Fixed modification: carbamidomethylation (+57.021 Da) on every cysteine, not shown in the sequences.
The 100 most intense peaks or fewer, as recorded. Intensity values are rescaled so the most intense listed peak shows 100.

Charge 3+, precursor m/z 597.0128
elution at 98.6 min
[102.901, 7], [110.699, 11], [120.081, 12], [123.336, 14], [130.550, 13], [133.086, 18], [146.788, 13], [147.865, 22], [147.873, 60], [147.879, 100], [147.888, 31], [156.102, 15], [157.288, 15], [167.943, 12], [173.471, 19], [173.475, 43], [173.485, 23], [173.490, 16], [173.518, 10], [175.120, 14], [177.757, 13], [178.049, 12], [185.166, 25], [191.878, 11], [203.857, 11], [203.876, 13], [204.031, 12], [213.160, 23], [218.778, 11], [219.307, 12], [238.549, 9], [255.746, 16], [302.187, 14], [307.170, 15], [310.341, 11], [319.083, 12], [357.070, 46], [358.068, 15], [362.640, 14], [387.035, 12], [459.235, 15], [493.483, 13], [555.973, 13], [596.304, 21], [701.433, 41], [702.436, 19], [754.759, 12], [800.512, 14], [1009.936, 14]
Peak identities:
y1: 175.12
a2: 185.17
b2: 213.16
y6: 701.43
y6 iso1: 702.44
y7: 800.51
Best match: VIIIDYGSQVTQLIAR (highly likely)
Modifications: none; Mass error: +1.1 ppm; From protein: GMP synthase [glutamine-hydrolyzing] (guaA, Q72D86); Taxon: Nitratidesulfovibrio vulgaris; Neutral mass: 1788.017 Da; Residues whose order the peaks leave open: V1-I2, I3-Q9, T11-A15

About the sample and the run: The sample was prepared from Nitratidesulfovibrio vulgaris str. Hildenborough. Conditions of this sample: strain: Hildenborough DSM 644; material: whole cell pellet; treatment: no sulfamethoxazole; dose: 0 µM; medium: hydrogen, acetate, sulfate; time: day 31, late stationary phase; extract: tryptic digest of crude extract. Cleavage enzyme: trypsin. These are HCD spectra acquired on Orbitrap Fusion.